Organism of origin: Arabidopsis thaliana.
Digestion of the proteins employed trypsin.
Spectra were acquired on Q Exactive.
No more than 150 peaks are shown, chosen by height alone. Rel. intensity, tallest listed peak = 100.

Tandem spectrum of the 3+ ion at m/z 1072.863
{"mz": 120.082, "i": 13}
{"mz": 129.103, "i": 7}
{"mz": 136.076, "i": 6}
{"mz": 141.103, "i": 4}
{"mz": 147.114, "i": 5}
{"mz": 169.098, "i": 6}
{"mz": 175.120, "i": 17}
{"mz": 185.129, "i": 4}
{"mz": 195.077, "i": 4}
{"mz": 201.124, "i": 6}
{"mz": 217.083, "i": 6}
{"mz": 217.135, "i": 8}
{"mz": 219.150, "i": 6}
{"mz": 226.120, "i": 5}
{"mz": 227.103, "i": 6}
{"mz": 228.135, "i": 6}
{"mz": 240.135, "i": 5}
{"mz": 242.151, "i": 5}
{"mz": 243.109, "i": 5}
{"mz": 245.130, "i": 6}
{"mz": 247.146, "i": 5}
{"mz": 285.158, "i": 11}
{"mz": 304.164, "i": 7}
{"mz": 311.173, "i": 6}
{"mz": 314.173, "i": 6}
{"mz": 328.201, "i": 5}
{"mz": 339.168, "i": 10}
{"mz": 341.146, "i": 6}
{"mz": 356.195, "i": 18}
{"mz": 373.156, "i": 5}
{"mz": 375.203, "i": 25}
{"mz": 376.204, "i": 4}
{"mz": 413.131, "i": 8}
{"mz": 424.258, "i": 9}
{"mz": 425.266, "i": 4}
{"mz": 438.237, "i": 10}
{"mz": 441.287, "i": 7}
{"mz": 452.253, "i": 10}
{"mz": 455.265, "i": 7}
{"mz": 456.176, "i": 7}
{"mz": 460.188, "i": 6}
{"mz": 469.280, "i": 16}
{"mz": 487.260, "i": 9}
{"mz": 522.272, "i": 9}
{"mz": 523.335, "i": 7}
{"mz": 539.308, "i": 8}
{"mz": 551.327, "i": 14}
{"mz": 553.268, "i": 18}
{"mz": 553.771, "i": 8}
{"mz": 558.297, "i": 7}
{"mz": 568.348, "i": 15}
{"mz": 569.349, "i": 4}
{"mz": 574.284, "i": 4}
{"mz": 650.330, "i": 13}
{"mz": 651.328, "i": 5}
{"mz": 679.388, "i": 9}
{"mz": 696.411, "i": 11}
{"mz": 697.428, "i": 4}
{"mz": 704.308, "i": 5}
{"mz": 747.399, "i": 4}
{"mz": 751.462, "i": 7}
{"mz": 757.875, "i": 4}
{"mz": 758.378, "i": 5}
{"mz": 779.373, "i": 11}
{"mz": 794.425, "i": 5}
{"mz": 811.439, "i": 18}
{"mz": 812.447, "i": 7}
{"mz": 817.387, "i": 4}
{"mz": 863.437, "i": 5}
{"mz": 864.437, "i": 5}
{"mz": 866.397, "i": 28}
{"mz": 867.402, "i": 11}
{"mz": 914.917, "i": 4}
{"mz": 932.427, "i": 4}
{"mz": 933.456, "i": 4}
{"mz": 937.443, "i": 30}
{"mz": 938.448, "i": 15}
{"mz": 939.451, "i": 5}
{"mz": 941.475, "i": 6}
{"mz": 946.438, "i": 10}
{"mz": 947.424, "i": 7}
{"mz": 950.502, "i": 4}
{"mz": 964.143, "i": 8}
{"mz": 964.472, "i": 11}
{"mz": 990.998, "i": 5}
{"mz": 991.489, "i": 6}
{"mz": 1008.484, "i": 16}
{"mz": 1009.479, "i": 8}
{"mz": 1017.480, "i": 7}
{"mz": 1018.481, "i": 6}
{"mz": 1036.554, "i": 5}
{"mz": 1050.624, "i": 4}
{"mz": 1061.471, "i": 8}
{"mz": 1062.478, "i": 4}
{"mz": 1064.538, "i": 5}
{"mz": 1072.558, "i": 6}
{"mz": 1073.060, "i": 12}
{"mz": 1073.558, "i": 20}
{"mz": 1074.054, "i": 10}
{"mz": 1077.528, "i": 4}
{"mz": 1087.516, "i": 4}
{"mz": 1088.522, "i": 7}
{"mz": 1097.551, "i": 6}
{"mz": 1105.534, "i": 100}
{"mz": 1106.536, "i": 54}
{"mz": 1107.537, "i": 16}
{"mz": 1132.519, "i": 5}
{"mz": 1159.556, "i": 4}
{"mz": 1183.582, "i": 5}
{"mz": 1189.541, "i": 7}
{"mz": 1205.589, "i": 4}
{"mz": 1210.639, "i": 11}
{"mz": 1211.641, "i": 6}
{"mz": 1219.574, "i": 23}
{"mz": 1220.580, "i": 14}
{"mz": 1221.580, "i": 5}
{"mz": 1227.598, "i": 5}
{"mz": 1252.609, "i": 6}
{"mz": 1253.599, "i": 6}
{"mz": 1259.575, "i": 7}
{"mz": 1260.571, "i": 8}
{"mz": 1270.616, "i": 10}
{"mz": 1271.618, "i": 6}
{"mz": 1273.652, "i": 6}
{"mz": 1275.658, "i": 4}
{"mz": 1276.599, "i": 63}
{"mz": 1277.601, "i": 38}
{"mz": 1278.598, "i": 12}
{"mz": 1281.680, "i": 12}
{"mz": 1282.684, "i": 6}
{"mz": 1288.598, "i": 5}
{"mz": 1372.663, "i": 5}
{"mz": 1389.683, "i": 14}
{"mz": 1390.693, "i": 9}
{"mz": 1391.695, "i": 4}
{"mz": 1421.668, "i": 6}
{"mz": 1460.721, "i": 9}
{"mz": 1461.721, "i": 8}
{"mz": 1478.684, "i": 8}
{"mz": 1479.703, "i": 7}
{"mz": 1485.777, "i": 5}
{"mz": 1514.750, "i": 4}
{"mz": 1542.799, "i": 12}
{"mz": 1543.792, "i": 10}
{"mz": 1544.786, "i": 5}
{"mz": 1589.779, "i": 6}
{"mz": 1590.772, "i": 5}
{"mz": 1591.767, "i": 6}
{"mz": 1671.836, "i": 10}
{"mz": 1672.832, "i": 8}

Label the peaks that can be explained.
* 175.12 = y1
* 304.16 = y2
* 375.20 = y3
* 522.27 = y4
* 650.33 = y5
* 779.37 = y6
* 866.40 = y7
* 937.44 = y8
* 1008.48 = y9
* 1105.53 = y10
* 553.27 = y10++
* 1219.57 = y11
* 1276.60 = y12
* 1389.68 = y13
* 1460.72 = y14
* 1589.78 = y15
* 285.16 = b3
* 356.20 = b4
* 469.28 = b5
* 568.35 = b6
* 696.41 = b7
* 811.44 = b8
* 1036.55 = b10
* 1183.58 = b11
* 1270.62 = b12
* 1514.75 = b14
* 1087.52 = y10-H2O
* 1259.58 = y12-NH3
* 1372.66 = y13-NH3
* 339.17 = b4-NH3
* 452.25 = b5-NH3
* 551.33 = b6-NH3
* 679.39 = b7-NH3
* 1252.61 = b12-H2O
* 1253.60 = b12-NH3
* 328.20 = a4
* 441.29 = a5
* 141.10 = int. PA-CO
* 169.10 = int. PA
* 185.13 = int. AL
* 217.08 = int. SE
* 217.14 = int. PF-CO
* 226.12 = int. PQ
* 228.14 = int. VQ
* 240.14 = int. PAA
* 242.15 = int. ALG
* 243.11 = int. GNA
* 245.13 = int. PF
* 314.17 = int. LEA
* 341.15 = int. QDP
* 373.16 = int. PQM[Oxidation]
* 460.19 = int. PQM[Oxidation]S
* 487.26 = int. PFLE
* 558.30 = int. PFLEA
* 704.31 = int. PQM[Oxidation]SPF
* 120.08 = imm(F)
* 376.20 = y3 iso1
* 553.77 = y10++ iso1
* 569.35 = b6 iso1
* 651.33 = y5 iso1
* 812.45 = b8 iso1
* 867.40 = y7 iso1
* 938.45 = y8 iso1
* 939.45 = y8 iso2
* 1009.48 = y9 iso1
* 1106.54 = y10 iso1
* 1107.54 = y10 iso2
* 1220.58 = y11 iso1
* 1221.58 = y11 iso2
* 1260.57 = y12-NH3 iso1
* 1271.62 = b12 iso1
* 1277.60 = y12 iso1
* 1278.60 = y12 iso2
* 1390.69 = y13 iso1
* 1391.70 = y13 iso2
* 1461.72 = y14 iso1
* 1590.77 = y15 iso1
* 1591.77 = y15 iso2

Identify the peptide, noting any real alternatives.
{"LGNALVQDPQM[Oxidation]SPFLEALGNPAASEQFAER": "99%"}

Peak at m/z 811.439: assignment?
The ion observed at m/z 811.439 is b8. It represents the first 8 residues (LGNALVQD), charge 1+.

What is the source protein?
Ankyrin repeat domain-containing protein 2B (AKR2B, Q29Q26), residues 126 to 155 (not unique: other genes encoding it, 2).